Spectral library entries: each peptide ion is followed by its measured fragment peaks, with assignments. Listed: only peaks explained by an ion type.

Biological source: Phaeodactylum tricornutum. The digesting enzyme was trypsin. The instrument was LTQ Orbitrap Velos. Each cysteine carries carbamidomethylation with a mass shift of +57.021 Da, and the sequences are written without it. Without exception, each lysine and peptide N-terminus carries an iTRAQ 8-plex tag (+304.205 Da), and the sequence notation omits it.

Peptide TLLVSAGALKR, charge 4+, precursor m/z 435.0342
131.081 20 int(SA-CO)
159.076 11 int(SA)
175.119 54 y(1)
185.165 34 int(LV-CO)
187.109 13 int(VS)
199.180 17 int(LL-CO)
213.158 16 int(LV)
227.175 11 int(LL)
396.275 14 y(4)²⁺
406.257 153 b(1)
424.783 268 y(5)²⁺
460.301 205 y(6)²⁺
491.346 40 a(2)
494.817 12 y(7)-H2O²⁺
501.332 62 b(2)-H2O
503.817 999 y(7)²⁺
519.341 434 b(2)
544.346 24 y(8)-H2O²⁺
553.351 525 y(8)²⁺
600.888 18 y(9)-H2O²⁺
604.429 27 a(3)
609.894 157 y(9)²⁺
614.415 15 b(3)-H2O
632.425 304 b(3)
731.490 21 b(4)
800.508 11 b(5)-H2O
1006.623 15 y(7)
Estimated probability: 99%

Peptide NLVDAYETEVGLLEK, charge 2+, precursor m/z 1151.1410
136.075 154 immonium Y
157.097 37 int(VG)
286.135 46 int(VDA)
293.112 43 int(YE)
305.210 112 cleaved tag
391.259 75 a(1)
419.252 999 b(1)
451.314 357 y(1)
504.341 312 a(2)
532.336 535 b(2)
562.348 49 y(2)-H2O
580.356 119 y(2)
603.412 39 a(3)
631.404 322 b(3)
693.443 138 y(3)
729.403 56 b(4)-NH3
746.429 590 b(4)
806.519 42 y(4)
817.466 389 b(5)
863.543 149 y(5)
980.527 183 b(6)
1081.569 48 a(7)
1109.576 183 b(7)
1210.605 73 b(8)
1322.625 55 b(9)-NH3
1339.662 76 b(9)
Estimated probability: 99%

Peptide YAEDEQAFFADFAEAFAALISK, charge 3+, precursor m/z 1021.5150
201.088 100 int(AE)
219.113 150 int(AF)
235.106 29 int(DF-CO)
263.103 39 int(DF)
267.150 32 int(FF-CO)
272.124 76 int(AEA)
290.151 104 int(AFA)
295.143 47 int(FF)
305.210 95 cleaved tag
334.139 427 int(FAD)
348.155 126 int(FAE)
361.187 49 int(AFAA)
366.178 39 int(AFF)
405.177 52 int(ADFA)
419.194 74 int(FAEA)
451.315 502 y(1)
463.183 60 int(DFAE)
468.273 140 b(1)
481.208 216 int(FFAD)
538.347 999 y(2)
651.431 687 y(3)
668.354 96 b(3)
764.513 397 y(4)
783.379 147 b(4)
835.551 457 y(5)
906.589 392 y(6)
912.421 170 b(5)
1040.478 297 b(6)
1053.659 269 y(7)
1083.522 27 a(7)
1093.500 33 b(7)-H2O
1111.517 795 b(7)
1124.696 166 y(8)
1240.575 38 b(8)-H2O
1241.563 35 b(8)-NH3
1253.735 82 y(9)
1258.585 816 b(8)
1324.779 61 y(10)
1405.656 264 b(9)
1476.694 190 b(10)
1591.719 279 b(11)
1738.792 46 b(12)
Estimated probability: 90%